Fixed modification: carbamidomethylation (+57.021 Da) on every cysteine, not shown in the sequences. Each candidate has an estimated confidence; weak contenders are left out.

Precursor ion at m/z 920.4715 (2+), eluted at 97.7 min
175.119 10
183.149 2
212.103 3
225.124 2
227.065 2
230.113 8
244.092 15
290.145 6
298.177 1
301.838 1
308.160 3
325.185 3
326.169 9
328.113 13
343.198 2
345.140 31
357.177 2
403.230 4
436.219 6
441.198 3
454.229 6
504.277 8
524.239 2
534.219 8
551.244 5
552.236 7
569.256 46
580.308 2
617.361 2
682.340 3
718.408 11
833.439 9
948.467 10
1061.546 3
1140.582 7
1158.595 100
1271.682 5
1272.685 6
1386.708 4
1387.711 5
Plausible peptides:
1. [-17.0265]-QLTQDLPIDDTLTLDR (confidence 0.99)
Modifications: cyclisation to pyroglutamate on the N-terminus
Elemental formula: C79H130N20O30
Precursor error: +1.2 ppm
Matched intensity: 90%
Bond coverage: 14 of 15
Precursor neutral mass: 1838.928 Da
Order taken from the database: Q1-L2
Fragment ions:
175.119 10 y1
183.149 2 unknown
212.103 3 internal TQ-H2O
225.124 2 b2
227.065 2 unknown
230.113 8 internal TQ
244.092 15 internal QD
290.145 6 y2
298.177 1 a3
301.838 1 unknown
308.160 3 b3-H2O
325.185 3 internal LTQ-H2O
326.169 9 b3
328.113 13 unknown
343.198 2 internal LTQ
345.140 31 internal TQD
357.177 2 internal QDL
403.230 4 y3
436.219 6 b4-H2O
441.198 3 internal PIDD
454.229 6 b4
504.277 8 y4
524.239 2 unknown
534.219 8 unknown
551.244 5 b5-H2O
552.236 7 unknown
569.256 46 b5
580.308 2 unknown
617.361 2 y5
682.340 3 b6
718.408 11 y6
833.439 9 y7
948.467 10 y8
1061.546 3 y9
1140.582 7 y10-H2O
1158.595 100 y10
1271.682 5 y11
1272.685 6 y11 13C
1386.708 4 y12
1387.711 5 y12 13C

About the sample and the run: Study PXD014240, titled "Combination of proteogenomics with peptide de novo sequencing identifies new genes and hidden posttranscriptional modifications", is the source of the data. The material is from Sordaria macrospora. Recorded for this sample: strain: R19027 (wild type); genotype: wild type; genome: PRJNA391581; material: mycelium; time: 7 days; medium: BMM liquid medium; method: trypsin digestion, pH 8. Digestion of the proteins employed trypsin.